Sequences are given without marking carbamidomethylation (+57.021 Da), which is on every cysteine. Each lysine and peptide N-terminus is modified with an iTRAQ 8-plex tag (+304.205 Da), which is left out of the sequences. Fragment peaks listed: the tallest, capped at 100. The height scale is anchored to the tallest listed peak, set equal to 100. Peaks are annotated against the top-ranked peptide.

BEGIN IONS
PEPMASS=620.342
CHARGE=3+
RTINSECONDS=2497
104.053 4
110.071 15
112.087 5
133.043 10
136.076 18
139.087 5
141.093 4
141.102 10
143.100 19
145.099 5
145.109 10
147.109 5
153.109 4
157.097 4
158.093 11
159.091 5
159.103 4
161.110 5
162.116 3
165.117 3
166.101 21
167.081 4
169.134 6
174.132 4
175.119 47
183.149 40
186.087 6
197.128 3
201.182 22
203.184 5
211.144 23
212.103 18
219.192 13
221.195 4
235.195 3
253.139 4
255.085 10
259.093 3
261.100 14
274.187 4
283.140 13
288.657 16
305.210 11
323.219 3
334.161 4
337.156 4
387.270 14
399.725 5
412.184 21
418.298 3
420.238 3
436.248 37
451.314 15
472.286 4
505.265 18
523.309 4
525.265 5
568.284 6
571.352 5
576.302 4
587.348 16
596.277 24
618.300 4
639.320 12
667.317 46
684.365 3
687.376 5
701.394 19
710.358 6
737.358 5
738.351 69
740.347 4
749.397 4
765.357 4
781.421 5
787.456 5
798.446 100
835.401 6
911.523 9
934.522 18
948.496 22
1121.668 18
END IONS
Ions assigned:
175.119  y1 +R
274.187  y2 +V
387.270  y3 +I
587.348  y5 +AE
701.394  y6 +N
798.446  y7 +P
399.725  y7^2
911.523  y8 +I
1121.668  y10 +PI
436.248  b1 +M
596.277  b2 +C
667.317  b3 +A
738.351  b4 +A
835.401  b5 +P
948.496  b6 +I
158.093  y1-NH3
684.365  y6-NH3
781.421  y7-NH3
568.284  a2
639.320  a3
710.358  a4
183.149  int(PI-CO)
186.087  int(NA)
211.144  int(PI)
212.103  int(PN)
283.140  int(PNA)
412.184  int(PNAE)
525.265  int(PNAEI)
104.053  Imm-M
112.087  Imm-R-NH3
133.043  Imm-C(cam)
305.210  tag ion
Peptide: MCAAPIIPNAEIVR, 0.99
Modifications: only the fixed ones
Chemical formula: C74[13C]7H139N22[15N]O22S2
Matched intensity: 63%
Bonds covered: 12 of 13
Protein's organism: Ctenopharyngodon idella
Order not shown by the fragments: A10-E11

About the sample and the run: enzyme=trypsin. The instrument in this experiment was Q Exactive.